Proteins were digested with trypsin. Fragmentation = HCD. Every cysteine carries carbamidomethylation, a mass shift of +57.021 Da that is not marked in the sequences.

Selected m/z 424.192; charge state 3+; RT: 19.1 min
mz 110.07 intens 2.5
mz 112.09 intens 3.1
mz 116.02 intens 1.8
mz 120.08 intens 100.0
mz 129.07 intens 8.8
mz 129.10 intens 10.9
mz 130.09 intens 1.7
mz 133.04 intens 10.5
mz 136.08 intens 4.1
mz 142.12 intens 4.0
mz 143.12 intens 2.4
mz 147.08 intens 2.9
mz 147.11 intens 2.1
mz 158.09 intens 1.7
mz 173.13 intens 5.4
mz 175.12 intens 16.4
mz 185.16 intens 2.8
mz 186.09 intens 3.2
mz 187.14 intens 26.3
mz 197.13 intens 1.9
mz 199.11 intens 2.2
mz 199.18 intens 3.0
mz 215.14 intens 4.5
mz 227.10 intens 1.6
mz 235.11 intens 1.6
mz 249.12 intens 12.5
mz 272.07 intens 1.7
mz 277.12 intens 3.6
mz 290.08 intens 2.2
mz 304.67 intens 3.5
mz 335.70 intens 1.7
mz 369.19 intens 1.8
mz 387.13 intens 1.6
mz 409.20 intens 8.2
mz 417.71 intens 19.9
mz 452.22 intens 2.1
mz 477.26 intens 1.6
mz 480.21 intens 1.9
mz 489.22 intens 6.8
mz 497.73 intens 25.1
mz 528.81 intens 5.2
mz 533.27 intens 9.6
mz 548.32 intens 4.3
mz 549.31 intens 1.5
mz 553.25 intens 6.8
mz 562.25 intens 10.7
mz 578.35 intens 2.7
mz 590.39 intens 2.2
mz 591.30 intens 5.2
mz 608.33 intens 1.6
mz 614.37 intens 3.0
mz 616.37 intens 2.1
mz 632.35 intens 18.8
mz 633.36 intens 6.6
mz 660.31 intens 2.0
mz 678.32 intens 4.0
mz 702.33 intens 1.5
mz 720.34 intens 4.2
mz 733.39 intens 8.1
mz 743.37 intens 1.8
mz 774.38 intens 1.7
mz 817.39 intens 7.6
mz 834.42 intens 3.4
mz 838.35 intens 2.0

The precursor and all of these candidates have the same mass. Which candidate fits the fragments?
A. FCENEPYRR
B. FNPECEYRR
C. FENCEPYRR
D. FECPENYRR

Final answer: D, FECPENYRR. Matches (b and y ions) = 4 for A, 2 for B, 4 for C and 9 for D.

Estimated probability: 99%
Peak identities: [(112.09, "immonium R-17"), (120.08, "immonium F"), (133.04, "immonium C(cam)"), (136.08, "immonium Y"), (158.09, "y1-17"), (175.12, "y1"), (199.11, "PE-28 internal"), (227.10, "PE internal"), (249.12, "a2"), (272.07, "EC-18 internal"), (277.12, "b2"), (290.08, "EC internal"), (304.67, "y4^2+"), (369.19, "y5^2+"), (387.13, "ECP internal"), (409.20, "y6-17^2+"), (417.71, "y6^2+"), (477.26, "y3-17"), (489.22, "y7-17^2+"), (497.73, "y7^2+"), (553.25, "y8-18^2+"), (562.25, "y8^2+"), (591.30, "y4-17"), (608.33, "y4"), (660.31, "PENYR internal"), (720.34, "y5-17"), (817.39, "y6-17"), (834.42, "y6")]